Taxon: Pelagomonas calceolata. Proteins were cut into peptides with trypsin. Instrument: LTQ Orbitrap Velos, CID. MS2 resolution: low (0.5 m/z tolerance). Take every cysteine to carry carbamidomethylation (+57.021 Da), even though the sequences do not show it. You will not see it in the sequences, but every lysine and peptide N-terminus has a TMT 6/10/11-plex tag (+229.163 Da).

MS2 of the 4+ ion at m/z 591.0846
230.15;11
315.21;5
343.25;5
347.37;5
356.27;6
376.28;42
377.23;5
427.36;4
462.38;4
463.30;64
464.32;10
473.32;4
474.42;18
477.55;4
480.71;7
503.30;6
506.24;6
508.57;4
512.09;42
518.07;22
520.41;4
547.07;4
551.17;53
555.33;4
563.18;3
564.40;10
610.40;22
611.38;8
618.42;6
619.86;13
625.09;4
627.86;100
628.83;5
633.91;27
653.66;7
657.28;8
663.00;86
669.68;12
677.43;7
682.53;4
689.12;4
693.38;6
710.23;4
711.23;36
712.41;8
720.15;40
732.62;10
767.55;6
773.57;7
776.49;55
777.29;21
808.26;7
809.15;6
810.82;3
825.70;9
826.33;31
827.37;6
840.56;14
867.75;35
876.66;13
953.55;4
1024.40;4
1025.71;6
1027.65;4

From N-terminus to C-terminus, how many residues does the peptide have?
Length: 17 residues.

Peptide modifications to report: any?
No modification to report.

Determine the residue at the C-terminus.
Lysine, symbol K.

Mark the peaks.
376.28 [y1], 463.30 [y2], 610.40 [y3], 356.27 [y4²⁺], 462.38 [y6²⁺], 669.68 [b10²⁺], 720.15 [b11²⁺], 776.49 [b12²⁺], 518.07 [b12³⁺], 826.33 [b13²⁺], 876.66 [b14²⁺], 633.91 [b15³⁺], 663.00 [b16³⁺], 693.38 [y4-H2O], 474.42 [b6-H2O²⁺ or b11-H2O³⁺], 551.17 [b13³⁺ or b3], 619.86 [y9²⁺ or b9²⁺], 377.23 [y1 13C], 464.32 [y2 13C], 611.38 [y3 13C]

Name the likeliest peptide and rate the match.
AHIEREGTDVTLVTFSK, probability 0.99

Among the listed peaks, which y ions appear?
y1, y2, y3, y4 and y6.